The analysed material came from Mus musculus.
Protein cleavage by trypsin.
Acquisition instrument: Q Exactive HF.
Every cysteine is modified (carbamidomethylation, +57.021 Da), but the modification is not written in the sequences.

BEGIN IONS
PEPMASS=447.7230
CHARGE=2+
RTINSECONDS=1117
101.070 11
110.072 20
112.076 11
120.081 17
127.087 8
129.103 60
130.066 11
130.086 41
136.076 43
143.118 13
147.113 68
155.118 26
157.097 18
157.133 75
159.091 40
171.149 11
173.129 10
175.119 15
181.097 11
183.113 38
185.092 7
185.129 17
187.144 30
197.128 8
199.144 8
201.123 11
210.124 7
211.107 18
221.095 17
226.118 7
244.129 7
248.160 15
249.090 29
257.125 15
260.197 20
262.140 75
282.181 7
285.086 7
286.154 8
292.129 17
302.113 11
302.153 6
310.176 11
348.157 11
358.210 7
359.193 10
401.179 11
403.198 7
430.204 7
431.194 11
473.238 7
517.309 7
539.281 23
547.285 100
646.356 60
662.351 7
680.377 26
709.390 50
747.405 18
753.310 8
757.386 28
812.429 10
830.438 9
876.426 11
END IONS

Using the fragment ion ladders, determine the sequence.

The precursor's neutral mass is 893.431 Da, given m/z 447.7230 and charge 2+.

The y series is read from the C-terminus and starts from water plus a proton (19.018):
y1 147.113: +128.095 = K
y2 262.140: +115.027 = D
y4 547.285: +285.145 = a gap that may be E + R, or V + W (this step gives no order)
y5 646.356: +99.071 = V
y6 747.405: +101.049 = T
Remaining mass between the last y ion and MH+: 147.03 = M(+15.99)

b ladder, starting at 1.007 for a proton, read from the N-terminus:
b2 249.090: +248.083 = a gap that may be M(+15.99) + T (this step gives no order)
b3 348.157: +99.067 = V

Combined: M[Oxidation]TV[gap 285.145]DK. These steps give only the mass of each gap.

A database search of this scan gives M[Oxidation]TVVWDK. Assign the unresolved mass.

The gap of 285.145 is VW, calculated 285.148.
The whole peptide comes to 893.432 Da, against 893.431 measured.

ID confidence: almost certain, 99%
Marked peaks: 129.103 y1-H2O | 130.086 y1-NH3 | 147.113 y1 | 159.091 immonium W | 185.092 b2-CH4SO | 221.095 a2 | 244.129 y2-H2O | 249.090 b2 | 262.140 y2 | 348.157 b3 | 401.179 internal-VWD | 430.204 y3-H2O | 431.194 y3-NH3 | 547.285 y4 | 646.356 y5 | 747.405 y6